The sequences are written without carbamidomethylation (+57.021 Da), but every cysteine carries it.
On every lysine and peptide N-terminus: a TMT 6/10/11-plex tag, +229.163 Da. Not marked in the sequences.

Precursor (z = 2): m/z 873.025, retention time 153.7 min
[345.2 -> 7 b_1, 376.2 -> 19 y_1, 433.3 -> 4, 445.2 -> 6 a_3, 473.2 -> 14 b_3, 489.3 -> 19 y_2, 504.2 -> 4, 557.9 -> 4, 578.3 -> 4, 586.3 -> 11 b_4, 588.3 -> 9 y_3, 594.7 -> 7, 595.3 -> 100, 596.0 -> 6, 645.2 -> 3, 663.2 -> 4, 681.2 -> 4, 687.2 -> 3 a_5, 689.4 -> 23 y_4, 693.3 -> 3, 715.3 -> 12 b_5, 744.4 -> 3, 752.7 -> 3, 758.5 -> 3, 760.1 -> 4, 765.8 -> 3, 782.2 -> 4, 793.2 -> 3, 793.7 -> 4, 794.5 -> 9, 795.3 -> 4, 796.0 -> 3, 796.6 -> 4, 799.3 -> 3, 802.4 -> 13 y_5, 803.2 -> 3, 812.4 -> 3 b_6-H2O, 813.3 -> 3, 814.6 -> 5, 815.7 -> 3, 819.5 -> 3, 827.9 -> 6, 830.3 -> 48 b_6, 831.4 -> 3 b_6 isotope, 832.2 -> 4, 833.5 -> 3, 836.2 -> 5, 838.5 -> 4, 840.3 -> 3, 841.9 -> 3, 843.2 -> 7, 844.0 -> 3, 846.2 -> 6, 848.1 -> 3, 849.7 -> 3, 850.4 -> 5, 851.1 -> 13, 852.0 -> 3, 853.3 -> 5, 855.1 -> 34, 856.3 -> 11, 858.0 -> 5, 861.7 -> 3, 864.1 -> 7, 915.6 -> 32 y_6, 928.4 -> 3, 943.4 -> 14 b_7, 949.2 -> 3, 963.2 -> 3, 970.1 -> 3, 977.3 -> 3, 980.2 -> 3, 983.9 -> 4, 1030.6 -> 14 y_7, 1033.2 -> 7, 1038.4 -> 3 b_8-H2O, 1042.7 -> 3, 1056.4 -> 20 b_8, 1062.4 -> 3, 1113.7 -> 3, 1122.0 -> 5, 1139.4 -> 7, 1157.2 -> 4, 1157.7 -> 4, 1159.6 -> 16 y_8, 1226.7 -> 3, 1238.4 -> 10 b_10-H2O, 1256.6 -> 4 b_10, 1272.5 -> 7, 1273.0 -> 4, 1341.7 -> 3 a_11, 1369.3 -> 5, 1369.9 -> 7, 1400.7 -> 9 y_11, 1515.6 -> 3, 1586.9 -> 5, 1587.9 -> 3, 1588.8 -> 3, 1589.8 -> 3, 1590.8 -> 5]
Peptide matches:
1. DGAIEDIITVLK | 99%
Elemental formula: C73[13C]8H139N15[15N]2O24 | Monoisotopic mass: 1744.0388 Da | Share of listed intensity explained: 41% | Bonds covered: 10 of 11 | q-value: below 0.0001 | Neutral mass: 1744.035 Da | Order not shown by the fragments: G2-A3

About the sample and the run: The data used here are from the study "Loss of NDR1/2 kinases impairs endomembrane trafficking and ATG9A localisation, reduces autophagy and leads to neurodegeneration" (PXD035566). Species: Mus musculus. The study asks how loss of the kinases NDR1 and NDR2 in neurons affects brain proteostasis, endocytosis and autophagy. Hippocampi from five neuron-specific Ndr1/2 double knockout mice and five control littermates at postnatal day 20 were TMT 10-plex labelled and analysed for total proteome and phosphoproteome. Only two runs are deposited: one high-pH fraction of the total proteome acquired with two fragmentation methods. Conditions of this sample: strain: C57BL/6J background; material: hippocampus; time: postnatal day 20; extract: total proteome (phospho-enrichment flow-through), high-pH reversed-phase fraction; tmt mix: 5 control and 5 Ndr1/2 double knockout hippocampi; fraction: high-pH fraction 4. Digestion protease: trypsin. Spectra from Orbitrap Eclipse, fragmentation method CID. Low-resolution MS/MS; allow 0.5 m/z on fragment masses.